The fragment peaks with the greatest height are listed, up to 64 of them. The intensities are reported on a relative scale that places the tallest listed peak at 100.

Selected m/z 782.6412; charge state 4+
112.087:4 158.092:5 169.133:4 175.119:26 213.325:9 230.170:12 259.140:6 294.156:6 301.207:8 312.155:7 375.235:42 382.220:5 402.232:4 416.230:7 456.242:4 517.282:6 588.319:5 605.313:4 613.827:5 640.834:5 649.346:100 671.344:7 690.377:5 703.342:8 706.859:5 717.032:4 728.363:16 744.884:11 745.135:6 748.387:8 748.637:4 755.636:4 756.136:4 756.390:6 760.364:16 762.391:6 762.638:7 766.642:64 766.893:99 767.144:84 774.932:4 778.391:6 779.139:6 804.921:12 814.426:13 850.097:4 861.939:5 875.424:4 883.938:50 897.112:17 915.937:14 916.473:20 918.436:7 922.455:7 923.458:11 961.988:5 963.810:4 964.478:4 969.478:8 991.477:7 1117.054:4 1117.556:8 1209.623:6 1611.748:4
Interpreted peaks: 175.119 = y1 +R, 375.235 = y3 +VT, 690.377 = y6 +VTD, 916.473 = y8 +PE, 613.827 = y11^2+ +PGR, 649.346 = y12^2+ +A, 706.859 = y13^2+ +D, 756.390 = y14^2+ +V, 804.921 = y15^2+ +P, 861.939 = y16^2+ +N, 301.207 = b1 +(+229.16)-A, 517.282 = b3 +SE, 588.319 = b4 +A, 416.230 = b6^2+ +SR, 703.342 = b11^2+, 760.364 = b12^2+ +N, 915.937 = b15^2+ +PVD, 918.436 = b24^3+, 158.092 = y1-NH3, 259.140 = y2-NH3, 1209.623 = y11-NH3, 605.313 = y11-NH3^2+, 640.834 = y12-NH3^2+, 814.426 = b6-NH3, 456.242 = b7-NH3^2+, 991.477 = b17-NH3^2+, 766.642 = p-CH4SO^4+, 778.391 = p-NH3^4+, 312.155 = PVD internal, 382.220 = APGR internal, 112.087 = imm. R-NH3, 230.170 = tag ion, 766.893 = p-CH4SO^4+ M+1, 767.144 = p-CH4SO^4+ M+2
Top candidate: (+229.16)-ASEASRPMM(+15.99)AQNPVDAPGRPEVTDVTR [55%]; alternatively (+229.16)-ASEASRPM(+15.99)MAQNPVDAPGRPEVTDVTR [40%]

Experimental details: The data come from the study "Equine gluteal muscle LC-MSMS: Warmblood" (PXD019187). The biological source of the sample is Equus caballus. Experimental condition: strain: Warmblood; material: gluteus medius muscle; mixed groups: myofibrillar myopathy and control horses in one TMT10 set; extract: RIPA buffer protein extract, tryptic peptides. The enzyme used for digestion was trypsin. The instrument was Q Exactive HF.